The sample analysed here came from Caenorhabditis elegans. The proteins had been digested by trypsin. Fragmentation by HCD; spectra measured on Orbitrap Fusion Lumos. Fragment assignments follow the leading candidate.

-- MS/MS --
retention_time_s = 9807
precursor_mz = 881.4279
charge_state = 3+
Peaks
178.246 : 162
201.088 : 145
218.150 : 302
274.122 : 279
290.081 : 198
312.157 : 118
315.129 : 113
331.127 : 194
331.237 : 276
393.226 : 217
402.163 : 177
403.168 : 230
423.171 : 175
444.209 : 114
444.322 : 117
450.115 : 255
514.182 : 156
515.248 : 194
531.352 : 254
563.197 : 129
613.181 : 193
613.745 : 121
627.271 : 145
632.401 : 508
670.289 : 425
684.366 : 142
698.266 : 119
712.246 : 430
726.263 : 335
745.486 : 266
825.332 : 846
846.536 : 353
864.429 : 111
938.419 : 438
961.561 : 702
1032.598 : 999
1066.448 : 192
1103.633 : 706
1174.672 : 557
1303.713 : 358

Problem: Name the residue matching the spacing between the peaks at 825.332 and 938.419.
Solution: The gap equals 113.087 and corresponds to leucine or isoleucine (L/I), which has a residue mass of 113.084.

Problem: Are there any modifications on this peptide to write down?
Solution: Yes, report carbamidomethylation on C2 and carbamidomethylation on C4.

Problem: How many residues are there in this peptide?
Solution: Residue count: 24.

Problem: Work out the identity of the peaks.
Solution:
- int AE, 201.088
- y2, 218.150
- b2, 274.122
- int C[Carbamidomethyl]E, 290.081
- int NAE, 315.129
- int TDN, 331.127
- y3, 331.237
- int TDNA, 402.163
- b3, 403.168
- int C[Carbamidomethyl]YV, 423.171
- int LTDN, 444.209
- y4, 444.322
- int C[Carbamidomethyl]EC[Carbamidomethyl], 450.115
- y5, 531.352
- b4, 563.197
- int C[Carbamidomethyl]EC[Carbamidomethyl]Y, 613.181
- y6, 632.401
- a5, 698.266
- b5, 726.263
- y7, 745.486
- b6, 825.332
- y8, 846.536
- b7, 938.419
- y9, 961.561
- y10, 1032.598
- y11, 1103.633
- y12, 1174.672
- y13, 1303.713

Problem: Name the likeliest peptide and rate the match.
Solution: IC[Carbamidomethyl]EC[Carbamidomethyl]YVLTDNAEAAADTITSLIAK
Match probability: 0.99

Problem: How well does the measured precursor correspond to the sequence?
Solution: Referenced to the computed m/z of 881.4278, the error is +0.1 ppm.

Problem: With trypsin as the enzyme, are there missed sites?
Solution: No.